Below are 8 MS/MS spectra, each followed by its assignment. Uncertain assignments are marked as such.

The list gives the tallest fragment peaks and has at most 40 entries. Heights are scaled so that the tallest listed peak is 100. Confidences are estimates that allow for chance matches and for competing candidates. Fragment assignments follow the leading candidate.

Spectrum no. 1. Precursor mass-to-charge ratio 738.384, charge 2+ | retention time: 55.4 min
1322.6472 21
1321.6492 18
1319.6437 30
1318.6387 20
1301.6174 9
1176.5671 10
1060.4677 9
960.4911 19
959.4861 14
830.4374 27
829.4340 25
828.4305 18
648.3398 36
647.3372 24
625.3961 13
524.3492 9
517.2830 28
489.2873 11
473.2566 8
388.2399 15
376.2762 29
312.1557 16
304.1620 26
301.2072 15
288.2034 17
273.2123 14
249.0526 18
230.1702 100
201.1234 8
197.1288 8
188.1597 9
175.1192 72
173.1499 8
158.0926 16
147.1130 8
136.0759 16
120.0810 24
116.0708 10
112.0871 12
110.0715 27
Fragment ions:
y1 +R: 175.1192
y2 +E: 304.1620
y5 +LTE: 647.3372
b1 +[TMT6plex]-A: 301.2072
b2 +S: 388.2399
b3 +E: 517.2830
b6 +PVD: 828.4305
y1-NH3: 158.0926
a1: 273.2123
a3: 489.2873
int(PVD): 312.1557
immonium R-NH3: 112.0871
cleaved tag: 230.1702
y5 isotope: 648.3398
b6 isotope: 829.4340
Interpretation: [TMT6plex]-ASEPVDLTEER at M+1
ID confidence: very strong
Runners-up: none
Modified residues: a TMT 6/10/11-plex tag on the N-terminus
Measured neutral mass: 1474.753 Da (M+1 peak)

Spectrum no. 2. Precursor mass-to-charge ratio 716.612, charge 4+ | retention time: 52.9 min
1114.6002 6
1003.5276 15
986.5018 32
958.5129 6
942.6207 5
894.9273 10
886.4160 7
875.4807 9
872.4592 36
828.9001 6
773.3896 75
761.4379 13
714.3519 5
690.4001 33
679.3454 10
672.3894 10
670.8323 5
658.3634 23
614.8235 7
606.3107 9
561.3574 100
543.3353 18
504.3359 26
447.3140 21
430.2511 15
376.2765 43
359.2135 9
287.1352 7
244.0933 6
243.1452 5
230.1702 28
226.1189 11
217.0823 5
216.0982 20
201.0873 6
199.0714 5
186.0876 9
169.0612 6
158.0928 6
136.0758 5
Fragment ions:
y1 +K[TMT6plex]: 376.2765
y2 +A: 447.3140
y3 +G: 504.3359
y4 +G: 561.3574
y5 +E: 690.4001
y6 +A: 761.4379
y7 +N: 875.4807
b2 +EA: 201.0873
b8: 1114.6002
b9(2+) +N: 614.8235
b10(2+) +E: 679.3454
b14(2+): 894.9273
y5-H2O: 672.3894
y8-H2O: 958.5129
b9-NH3(2+): 606.3107
b10-NH3(2+): 670.8323
b11-NH3(2+): 714.3519
b13-H2O(2+): 828.9001
b14-NH3(2+): 886.4160
int(NA-CO): 158.0928
int(NA): 186.0876
int(ES-H2O): 199.0714
int(TN): 216.0982
int(ES): 217.0823
int(NE): 244.0933
int(TNA): 287.1352
cleaved tag: 230.1702
Interpretation: EAIDDVNK[TMT6plex]NESETNVTNAEGGAK[TMT6plex]
ID confidence: very strong
Runners-up: none
Modified residues: a TMT 6/10/11-plex tag on K8 and a TMT 6/10/11-plex tag on K23
Measured neutral mass: 2862.419 Da

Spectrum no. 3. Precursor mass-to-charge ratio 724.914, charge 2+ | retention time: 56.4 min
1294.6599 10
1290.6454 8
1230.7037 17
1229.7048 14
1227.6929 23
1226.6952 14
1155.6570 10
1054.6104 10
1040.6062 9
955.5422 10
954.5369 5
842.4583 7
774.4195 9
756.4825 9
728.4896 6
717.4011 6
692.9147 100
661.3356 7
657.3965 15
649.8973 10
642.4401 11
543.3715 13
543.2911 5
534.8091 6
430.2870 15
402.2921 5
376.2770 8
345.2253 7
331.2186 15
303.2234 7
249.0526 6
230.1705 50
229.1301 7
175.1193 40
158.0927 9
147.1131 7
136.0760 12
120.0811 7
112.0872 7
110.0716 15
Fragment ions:
y1 +R: 175.1193
y3 +VA: 345.2253
b1 +[TMT6plex]-T: 331.2186
b2 +V: 430.2870
b3 +L: 543.3715
b4 +V: 642.4401
b5 +N: 756.4825
y1-NH3: 158.0927
y2-NH3: 229.1301
y9-CH4SO: 954.5369
a1: 303.2234
a2: 402.2921
a5: 728.4896
immonium R-NH3: 112.0872
cleaved tag: 230.1705
y9-CH4SO isotope: 955.5422
Interpretation: [TMT6plex]-TVLVNM[Oxidation]AEVAR at M+1
ID confidence: very strong
Runners-up: none
Modified residues: a TMT 6/10/11-plex tag on the N-terminus and oxidation on M6
Measured neutral mass: 1447.813 Da (M+1 peak)

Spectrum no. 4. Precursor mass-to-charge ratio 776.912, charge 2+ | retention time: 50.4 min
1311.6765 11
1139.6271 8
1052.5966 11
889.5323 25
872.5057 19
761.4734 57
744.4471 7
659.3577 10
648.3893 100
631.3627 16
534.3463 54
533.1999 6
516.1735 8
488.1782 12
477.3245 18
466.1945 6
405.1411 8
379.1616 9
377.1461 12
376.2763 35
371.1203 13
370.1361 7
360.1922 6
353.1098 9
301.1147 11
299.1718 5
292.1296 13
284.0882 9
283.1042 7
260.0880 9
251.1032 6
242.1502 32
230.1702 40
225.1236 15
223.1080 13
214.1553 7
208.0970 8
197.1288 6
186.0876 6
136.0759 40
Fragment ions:
y1 +K[TMT6plex]: 376.2763
y2 +T: 477.3245
y3 +G: 534.3463
y4 +N: 648.3893
y5 +I: 761.4734
y6 +Q: 889.5323
y7 +Y: 1052.5966
y8 +S: 1139.6271
y10 +GD: 1311.6765
b2 +LQ: 242.1502
b3 +G: 299.1718
y4-NH3: 631.3627
y5-NH3: 744.4471
y6-NH3: 872.5057
b2-NH3: 225.1236
a2: 214.1553
int(QG): 186.0876
int(SY-CO): 223.1080
int(SY): 251.1032
int(GDS): 260.0880
int(YQ): 292.1296
int(QGD): 301.1147
int(SYQ): 379.1616
immonium Y: 136.0759
cleaved tag: 230.1702
Interpretation: LQGDSYQINGTK[TMT6plex]
ID confidence: very strong
Runners-up: none
Modified residues: a TMT 6/10/11-plex tag on K12
Measured neutral mass: 1551.809 Da

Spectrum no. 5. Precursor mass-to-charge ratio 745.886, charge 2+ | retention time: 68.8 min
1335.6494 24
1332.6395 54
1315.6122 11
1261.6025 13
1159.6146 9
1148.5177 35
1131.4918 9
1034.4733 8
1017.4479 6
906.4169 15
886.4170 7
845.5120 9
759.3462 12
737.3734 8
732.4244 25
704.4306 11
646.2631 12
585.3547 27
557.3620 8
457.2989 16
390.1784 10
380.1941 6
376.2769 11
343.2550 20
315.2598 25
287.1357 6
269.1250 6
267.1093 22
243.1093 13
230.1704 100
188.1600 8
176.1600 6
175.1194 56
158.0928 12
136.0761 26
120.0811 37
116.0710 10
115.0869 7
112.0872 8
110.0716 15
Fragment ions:
y1 +R: 175.1194
y6: 646.2631
y7 +I: 759.3462
y8 +F: 906.4169
y9 +Q: 1034.4733
y10 +N: 1148.5177
b1 +[TMT6plex]-I: 343.2550
b2 +N: 457.2989
b3 +Q: 585.3547
b4 +F: 732.4244
b5 +I: 845.5120
y1-NH3: 158.0928
y2-NH3: 287.1357
y9-NH3: 1017.4479
y10-NH3: 1131.4918
a1: 315.2598
a3: 557.3620
a4: 704.4306
precursor-NH3(2+): 737.3734
int(NQ): 243.1093
int(NQF): 390.1784
immonium R-NH3: 112.0872
immonium F: 120.0811
cleaved tag: 230.1704
Interpretation: [TMT6plex]-INQFIGD[Dehydrated]GMER
ID confidence: moderate
Runners-up: [TMT6plex]-INQFIGDGME[Dehydrated]R (very weak)
The doubt is over which residue is modified.
Measured neutral mass: 1489.757 Da

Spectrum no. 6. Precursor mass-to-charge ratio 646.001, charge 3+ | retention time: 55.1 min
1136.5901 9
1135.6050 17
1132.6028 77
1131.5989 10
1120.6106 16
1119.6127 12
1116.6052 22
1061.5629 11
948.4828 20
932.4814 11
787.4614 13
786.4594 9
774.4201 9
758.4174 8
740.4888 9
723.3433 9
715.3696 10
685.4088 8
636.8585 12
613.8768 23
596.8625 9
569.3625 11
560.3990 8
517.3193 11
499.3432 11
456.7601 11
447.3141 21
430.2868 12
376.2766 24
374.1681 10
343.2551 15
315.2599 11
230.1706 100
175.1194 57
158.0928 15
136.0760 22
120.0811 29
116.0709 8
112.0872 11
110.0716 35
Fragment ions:
y1 +R: 175.1194
y6: 723.3433
b2 +[TMT6plex]-SL: 430.2868
b6(2+): 456.7601
y1-NH3: 158.0928
b3-NH3: 569.3625
immonium R-NH3: 112.0872
immonium F: 120.0811
cleaved tag: 230.1706
Interpretation: [TMT6plex]-SLRPNDNSVSEAFNR at M+1
ID confidence: moderate
Runners-up: none
Measured neutral mass: 1934.981 Da (M+1 peak)

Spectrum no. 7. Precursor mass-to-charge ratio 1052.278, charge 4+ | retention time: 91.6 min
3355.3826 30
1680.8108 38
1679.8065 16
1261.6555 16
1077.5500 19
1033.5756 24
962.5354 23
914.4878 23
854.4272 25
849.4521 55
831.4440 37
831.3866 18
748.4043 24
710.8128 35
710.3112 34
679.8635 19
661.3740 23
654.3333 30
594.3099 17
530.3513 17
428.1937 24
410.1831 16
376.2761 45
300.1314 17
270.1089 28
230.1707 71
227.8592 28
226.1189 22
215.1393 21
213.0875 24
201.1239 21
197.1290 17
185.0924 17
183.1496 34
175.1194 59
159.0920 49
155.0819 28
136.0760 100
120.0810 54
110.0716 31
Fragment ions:
y1 +R: 175.1194
y5: 654.3333
y7 +FI: 914.4878
y8 +Y: 1077.5500
y14: 1679.8065
b4: 661.3740
b5 +S: 748.4043
b6 +T: 849.4521
b7 +I: 962.5354
b8 +A: 1033.5756
b10 +NN: 1261.6555
b6-H2O: 831.4440
int(GP): 155.0819
int(PD-CO): 185.0924
int(TI-H2O): 197.1290
int(VT): 201.1239
int(PD): 213.0875
int(TI): 215.1393
int(PDG): 270.1089
int(ANN): 300.1314
immonium H: 110.0716
immonium F: 120.0810
immonium Y: 136.0760
immonium W: 159.0920
cleaved tag: 230.1707
y14 isotope: 1680.8108
Interpretation: [TMT6plex]-QTTTSTIANNLGPLPDGWEQAVTESGDLYFINHIDR at M+3
ID confidence: strong
Runners-up: none
Modified residues: a TMT 6/10/11-plex tag on the N-terminus
Measured neutral mass: 4205.083 Da (M+3 peak)

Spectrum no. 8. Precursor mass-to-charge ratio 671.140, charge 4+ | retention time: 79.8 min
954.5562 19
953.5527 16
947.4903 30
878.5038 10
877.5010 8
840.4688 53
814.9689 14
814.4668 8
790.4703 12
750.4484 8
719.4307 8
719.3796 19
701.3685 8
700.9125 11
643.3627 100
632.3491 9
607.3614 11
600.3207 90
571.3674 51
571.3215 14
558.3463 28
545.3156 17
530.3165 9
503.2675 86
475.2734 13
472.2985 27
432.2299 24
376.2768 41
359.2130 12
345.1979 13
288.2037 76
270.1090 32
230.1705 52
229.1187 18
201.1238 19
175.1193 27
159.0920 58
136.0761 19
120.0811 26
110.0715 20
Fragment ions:
y1 +R: 175.1193
y2 +I: 288.2037
y5 +PAD: 571.3215
y9(2+): 607.3614
y13(2+): 814.4668
b1 +[TMT6plex]-E: 359.2130
b2 +I: 472.2985
b3 +V: 571.3674
b6 +PGD: 840.4688
b7 +L: 953.5527
int(PGD): 270.1090
int(GDK[TMT6plex]): 530.3165
cleaved tag: 230.1705
y13(2+) isotope: 814.9689
b7 isotope: 954.5562
Interpretation: [TMT6plex]-EIVPGDLVEVSVGDK[TMT6plex]IPADIR at M+2
ID confidence: very strong
Runners-up: none
Modified residues: a TMT 6/10/11-plex tag on the N-terminus and a TMT 6/10/11-plex tag on K15
Measured neutral mass: 2680.531 Da (M+2 peak)

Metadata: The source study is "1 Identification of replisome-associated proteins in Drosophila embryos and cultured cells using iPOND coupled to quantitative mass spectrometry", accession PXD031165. Sampled organism(s): Drosophila melanogaster. Conditions of this sample: extract: iPOND streptavidin pull-down of EdU-labelled nascent chromatin; multiplexed conditions: EdU pulse and thymidine chase replicates. Cleaved with trypsin. Tandem mass spectra were obtained by HCD.